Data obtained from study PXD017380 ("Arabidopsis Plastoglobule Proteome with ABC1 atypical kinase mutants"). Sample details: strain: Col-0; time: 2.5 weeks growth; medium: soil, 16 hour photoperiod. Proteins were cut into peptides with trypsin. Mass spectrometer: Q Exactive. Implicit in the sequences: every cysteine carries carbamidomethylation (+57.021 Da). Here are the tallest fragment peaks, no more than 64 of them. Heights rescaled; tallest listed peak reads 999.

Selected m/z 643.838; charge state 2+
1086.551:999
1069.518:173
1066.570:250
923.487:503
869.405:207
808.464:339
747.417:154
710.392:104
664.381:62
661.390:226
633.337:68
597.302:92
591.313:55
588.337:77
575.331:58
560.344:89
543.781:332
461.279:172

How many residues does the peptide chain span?
A total of 11 residues.

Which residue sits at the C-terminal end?
K, lysine.

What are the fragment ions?
1086.551 y9
923.487 y8
808.464 y7
543.781 y9^2
661.390 y6
1069.518 b9
461.279 y4
560.344 y5
591.313 y10-18^2

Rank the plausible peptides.
SLYDFTVKDAK
P(correct): 0.99

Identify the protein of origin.
Probable phospholipid hydroperoxide glutathione peroxidase 6, mitochondrial (GPX6, O48646), residues 72 to 82 (not unique: other genes encoding it, 3).

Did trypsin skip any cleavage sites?
Cleavage was missed after K8, for a total of 1.

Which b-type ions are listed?
b9.